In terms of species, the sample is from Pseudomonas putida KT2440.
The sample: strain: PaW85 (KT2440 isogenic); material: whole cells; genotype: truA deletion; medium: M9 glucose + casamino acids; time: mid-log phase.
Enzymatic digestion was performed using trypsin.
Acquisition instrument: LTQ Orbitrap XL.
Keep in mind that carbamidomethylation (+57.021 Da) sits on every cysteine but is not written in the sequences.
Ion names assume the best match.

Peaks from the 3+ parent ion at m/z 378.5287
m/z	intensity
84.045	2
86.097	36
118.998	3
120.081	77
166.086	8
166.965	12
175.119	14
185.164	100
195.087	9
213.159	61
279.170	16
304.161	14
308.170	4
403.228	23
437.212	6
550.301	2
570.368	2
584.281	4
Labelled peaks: 175.119 (y1), 304.161 (y2), 403.228 (y3), 550.301 (y4), 195.087 (b2), 308.170 (b3), 437.212 (b4), 584.281 (b5), 84.045 (imm(E-H2O)), 86.097 (imm(L/I)), 120.081 (imm(F))
Top hit: GHLEFFVER 99%
Mods: none
Calculated mass: 1132.5665 Da
Cleavages seen: 7 of 8
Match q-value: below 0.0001
Protein match: Flagellar synthesis regulator, putative ATPase (PP_4342, Q88EW0)
Location: 258-266
Organism: Pseudomonas putida